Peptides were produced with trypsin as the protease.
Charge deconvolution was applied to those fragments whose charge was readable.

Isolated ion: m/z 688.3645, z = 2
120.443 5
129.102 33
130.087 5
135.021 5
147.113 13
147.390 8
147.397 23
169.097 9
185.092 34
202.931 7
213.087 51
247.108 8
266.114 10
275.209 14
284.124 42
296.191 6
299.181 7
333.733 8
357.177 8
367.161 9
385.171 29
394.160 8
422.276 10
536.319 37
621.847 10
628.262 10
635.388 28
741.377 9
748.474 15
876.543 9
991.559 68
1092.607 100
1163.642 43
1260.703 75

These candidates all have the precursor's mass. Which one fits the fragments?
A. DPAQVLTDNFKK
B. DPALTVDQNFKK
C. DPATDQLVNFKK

Option: C; peptide: DPATDQLVNFKK.

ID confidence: secure, 99%
Peak annotations:
y1-H2O 129.102
y1-NH3 130.087
y1 147.113
internal-PA 169.097
a2 185.092
b2 213.087
b3-H2O 266.114
y2 275.209
b3 284.124
a4 357.177
b4-H2O 367.161
b4 385.171
y3 422.276
y4 536.319
y11-H2O++ 621.847
b6 628.262
y5 635.388
y6 748.474
y7 876.543
y8 991.559
y9 1092.607
y10 1163.642
y11 1260.703